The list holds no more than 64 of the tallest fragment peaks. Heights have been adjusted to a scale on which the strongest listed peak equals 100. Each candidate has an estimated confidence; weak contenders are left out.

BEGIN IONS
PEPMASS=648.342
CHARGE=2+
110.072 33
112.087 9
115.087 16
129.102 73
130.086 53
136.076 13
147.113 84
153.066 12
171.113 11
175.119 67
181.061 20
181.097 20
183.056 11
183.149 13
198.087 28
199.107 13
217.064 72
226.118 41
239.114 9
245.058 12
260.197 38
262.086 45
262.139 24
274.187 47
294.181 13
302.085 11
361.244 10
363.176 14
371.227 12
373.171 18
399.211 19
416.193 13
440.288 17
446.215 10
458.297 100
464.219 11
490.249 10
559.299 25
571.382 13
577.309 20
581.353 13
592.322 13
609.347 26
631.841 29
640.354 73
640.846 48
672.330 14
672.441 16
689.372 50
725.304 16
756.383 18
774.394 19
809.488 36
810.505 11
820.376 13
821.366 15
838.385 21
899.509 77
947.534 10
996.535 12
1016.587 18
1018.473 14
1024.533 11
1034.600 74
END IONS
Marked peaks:
147.113	y1
260.197	y2
361.244	y3
458.297	y4
571.382	y5
809.488	y7
1034.600	y9
262.086	b2
725.304	b6
838.385	b7
129.102	y1-18
130.086	y1-17
440.288	y4-18
1016.587	y9-18
198.087	b2-64
245.058	b2-17
774.394	b7-64
820.376	b7-18
821.366	b7-17
1018.473	b9-18
363.176	int(PQH)
577.309	int(PQHTI)
110.072	Imm-H
Proposed sequence: M[+15.9949]NPQHTIPTLK
P(correct): 0.99
Lower-ranked matches: n/a
Modified residues: oxidation on M1
Elemental formula: C56H94N16O17S
Bonds covered: 7 of 10

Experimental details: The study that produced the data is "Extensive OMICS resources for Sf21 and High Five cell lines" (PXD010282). The study covers Spodoptera frugiperda and Trichoplusia ni. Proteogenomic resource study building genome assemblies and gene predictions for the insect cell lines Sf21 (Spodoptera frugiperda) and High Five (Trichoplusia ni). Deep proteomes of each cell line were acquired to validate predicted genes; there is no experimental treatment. Sample details: strain: Sf21; material: cells; extract: tryptic peptides, high pH reversed-phase prefractionated; method: MaxQuant Andromeda peak list, HCD FTMS. The protease used was trypsin. Processing: isotope clusters collapsed and converted to charge 1; other peaks left as measured.